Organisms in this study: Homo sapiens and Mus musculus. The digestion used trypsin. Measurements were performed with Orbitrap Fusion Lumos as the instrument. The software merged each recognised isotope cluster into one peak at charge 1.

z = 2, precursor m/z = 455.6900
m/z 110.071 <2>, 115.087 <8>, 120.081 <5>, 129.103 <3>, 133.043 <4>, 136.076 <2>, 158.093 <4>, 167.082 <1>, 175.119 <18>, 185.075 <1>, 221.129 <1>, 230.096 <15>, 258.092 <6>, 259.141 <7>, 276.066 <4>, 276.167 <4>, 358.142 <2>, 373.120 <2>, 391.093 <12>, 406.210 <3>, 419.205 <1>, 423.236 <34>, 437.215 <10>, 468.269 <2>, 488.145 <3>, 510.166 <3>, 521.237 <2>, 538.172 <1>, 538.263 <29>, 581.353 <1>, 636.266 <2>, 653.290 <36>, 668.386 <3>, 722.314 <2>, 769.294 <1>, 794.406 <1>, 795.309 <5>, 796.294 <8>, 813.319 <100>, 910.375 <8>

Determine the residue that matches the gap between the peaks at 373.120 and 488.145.
The peaks are 115.025 apart, matching aspartate (D) with residue mass 115.027.

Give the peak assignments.
y_1 175.119
y_2 276.167
y_3 423.236
y_4 538.263
y_5 653.290
y_6 813.319
b_2 258.092
b_3 373.120
b_4 488.145
y_1-NH3 158.093
y_2-NH3 259.141
y_3-NH3 406.210
y_4-NH3 521.237
y_5-NH3 636.266
y_6-H2O 795.309
y_6-NH3 796.294
a_2 230.096
parent 910.375
C[Carbamidomethyl]D internal 276.066
C[Carbamidomethyl]DD internal 391.093
immonium F 120.081
immonium C(cam) 133.043

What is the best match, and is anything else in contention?
* PC[Carbamidomethyl]DDFTR, 0.99

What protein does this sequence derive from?
Progranulin (Grn, P28798, Mus musculus), residues 363 to 369.

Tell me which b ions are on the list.
b2, b3 and b4.

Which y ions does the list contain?
y1, y2, y3, y4, y5 and y6.

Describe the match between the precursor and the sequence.
That is an error of +0.4 ppm, since the calculated m/z is 455.6898.